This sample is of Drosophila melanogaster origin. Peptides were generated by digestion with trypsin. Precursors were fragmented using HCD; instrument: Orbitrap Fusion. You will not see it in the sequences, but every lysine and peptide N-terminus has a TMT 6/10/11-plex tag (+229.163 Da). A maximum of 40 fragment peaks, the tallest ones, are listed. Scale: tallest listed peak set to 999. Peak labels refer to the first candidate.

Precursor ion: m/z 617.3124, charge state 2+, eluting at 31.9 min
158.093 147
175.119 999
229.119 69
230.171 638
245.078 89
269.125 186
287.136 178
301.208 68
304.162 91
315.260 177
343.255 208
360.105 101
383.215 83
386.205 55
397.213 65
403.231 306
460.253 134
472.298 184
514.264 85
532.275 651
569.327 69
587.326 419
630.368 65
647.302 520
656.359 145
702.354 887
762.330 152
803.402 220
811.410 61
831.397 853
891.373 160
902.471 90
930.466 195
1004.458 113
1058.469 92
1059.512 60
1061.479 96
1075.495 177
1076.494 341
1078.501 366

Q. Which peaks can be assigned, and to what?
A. 175.119 is y1 +R, 304.162 is y2 +E, 403.231 is y3 +V, 532.275 is y4 +E, 647.302 is y5 +D, 762.330 is y6 +D, 891.373 is y7 +E, 343.255 is b1 +L, 472.298 is b2 +E, 587.326 is b3 +D, 702.354 is b4 +D, 831.397 is b5 +E, 930.466 is b6 +V, 1059.512 is b7 +E, 158.093 is y1-NH3, 287.136 is y2-NH3, 386.205 is y3-NH3, 514.264 is y4-H2O, 315.260 is a1, 803.402 is a5, 902.471 is a6, 229.119 is internal EV, 245.078 is internal ED, 360.105 is internal EDD, 230.171 is whole tag

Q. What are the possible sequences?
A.
1. LEDDEVER, very strong, 99%
Probable second peptide in the scan: APGNSHFVHVDVGER, 3+, precursor 617.32. Ions: 460.253 is y4, 569.327 is b4, 656.359 is b5, 811.410 is y7